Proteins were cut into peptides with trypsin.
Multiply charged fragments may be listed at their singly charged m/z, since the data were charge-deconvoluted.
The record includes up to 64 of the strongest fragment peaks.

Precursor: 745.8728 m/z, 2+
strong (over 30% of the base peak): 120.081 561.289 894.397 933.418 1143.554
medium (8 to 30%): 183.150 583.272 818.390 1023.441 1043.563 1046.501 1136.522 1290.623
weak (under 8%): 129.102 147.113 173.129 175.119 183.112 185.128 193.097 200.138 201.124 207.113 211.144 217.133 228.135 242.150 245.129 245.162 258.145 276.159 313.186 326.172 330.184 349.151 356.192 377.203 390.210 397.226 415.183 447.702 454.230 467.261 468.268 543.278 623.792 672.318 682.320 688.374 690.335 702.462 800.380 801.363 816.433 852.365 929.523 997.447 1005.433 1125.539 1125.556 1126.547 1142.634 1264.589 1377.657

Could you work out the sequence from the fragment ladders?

The uncharged mass of the precursor at m/z 745.8728 (2+) is 1489.731 Da.

y ladder as read from the C-terminus, with water plus a proton (19.018) as the base:
y1 147.113: +128.095 = K
y2 276.159: +129.046 = E
y3 377.203: +101.044 = T
y5 561.289: +184.086 = a gap, perhaps P + S
y6 690.335: +129.046 = E
y7 818.390: +128.055 = Q
y8 933.418: +115.028 = D
y9 1046.501: +113.083 = L/I
y10 1143.554: +97.053 = P
y11 1290.623: +147.069 = F
y12 1377.657: +87.034 = S
From the end of the y ladder to the whole peptide (MH+): 113.08 = L/I

Putting the steps together: LSFPLDQE[184.086 Da]TEK. This is not a full sequence. L is written for L/I.

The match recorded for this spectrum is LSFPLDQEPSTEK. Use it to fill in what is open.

PS weighs 184.085, for the gap of 184.086.
Peptide mass: 1489.730 Da (calculated).

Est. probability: 0.99
Ions assigned:
m/z 120.081: imm(F)
m/z 129.102: y1-18
m/z 147.113: y1
m/z 173.129: a2
m/z 183.112: b2-18
m/z 183.150: internal-PL-28
m/z 201.124: b2
m/z 211.144: internal-PL
m/z 217.133: internal-FP-28
m/z 245.129: internal-FP
m/z 258.145: y2-18
m/z 276.159: y2
m/z 326.172: internal-PLD
m/z 330.184: b3-18
m/z 377.203: y3
m/z 415.183: internal-EPST
m/z 454.230: internal-PLDQ
m/z 543.278: y5-18
m/z 561.289: y5
m/z 583.272: internal-PLDQE
m/z 672.318: y6-18
m/z 690.335: y6
m/z 800.380: y7-18
m/z 801.363: y7-17
m/z 818.390: y7
m/z 933.418: y8
m/z 1046.501: y9
m/z 1125.539: y10-18
m/z 1126.547: y10-18 M+1
m/z 1143.554: y10
m/z 1290.623: y11
m/z 1377.657: y12